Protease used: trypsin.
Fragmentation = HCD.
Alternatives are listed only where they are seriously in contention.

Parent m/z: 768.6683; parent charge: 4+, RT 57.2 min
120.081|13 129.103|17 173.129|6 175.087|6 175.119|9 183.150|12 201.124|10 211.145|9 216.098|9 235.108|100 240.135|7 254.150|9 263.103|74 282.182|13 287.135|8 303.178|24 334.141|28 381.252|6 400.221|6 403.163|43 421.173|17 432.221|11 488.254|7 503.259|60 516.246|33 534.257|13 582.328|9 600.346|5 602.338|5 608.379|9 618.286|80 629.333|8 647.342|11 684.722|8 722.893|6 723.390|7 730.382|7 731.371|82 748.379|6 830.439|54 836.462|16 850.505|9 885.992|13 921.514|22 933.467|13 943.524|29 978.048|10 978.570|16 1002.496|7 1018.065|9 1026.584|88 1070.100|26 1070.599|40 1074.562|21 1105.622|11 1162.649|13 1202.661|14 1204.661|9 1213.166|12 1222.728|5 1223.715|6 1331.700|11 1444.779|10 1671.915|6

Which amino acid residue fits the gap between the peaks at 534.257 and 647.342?
The difference is 113.085, which corresponds to leucine or isoleucine (L/I), residue mass 113.084.

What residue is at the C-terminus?
Arginine (R)

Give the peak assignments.
175.119 y1 +R | 303.178 y2 +Q | 432.221 y3 +E | 503.259 y4 +A | 618.286 y5 +D | 731.371 y6 +L | 830.439 y7 +V | 943.524 y8 +L | 1074.562 y9 +M | 1202.661 y10 +K | 1331.700 y11 +E | 1444.779 y12 +L | 722.893 y12^2+ | 1671.915 y14 +NL | 836.462 y14^2+ | 885.992 y15^2+ +V | 921.514 y16^2+ +A | 978.048 y17^2+ +L | 1026.584 y18^2+ +P | 684.722 y18^3+ | 1070.100 y19^2+ +S | 1105.622 y20^2+ +A | 1162.649 y21^2+ +N | 1213.166 y22^2+ +T | 263.103 b2 +DF | 334.141 b3 +A | 421.173 b4 +S | 534.257 b5 +I | 647.342 b6 +L | 933.467 b9 +TNA | 1018.065 y18-NH3^2+ | 403.163 b4-H2O | 516.246 b5-H2O | 629.333 b6-H2O | 730.382 b7-H2O | 1002.496 b10-H2O | 235.108 a2 | 173.129 int(SI-CO) | 183.150 int(PL-CO) | 201.124 int(SI) | 211.145 int(PL) | 216.098 int(TN) | 282.182 int(PLA) | 287.135 int(TNA) | 381.252 int(PLAV) | 400.221 int(LTNA) | 608.379 int(PLAVNL) | 120.081 immonium F | 723.390 y12^2+ 13C | 1070.599 y19^2+ 13C

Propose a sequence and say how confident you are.
DFASILTNASPLAVNLLEKMLVLDAEQR
P(correct): 99%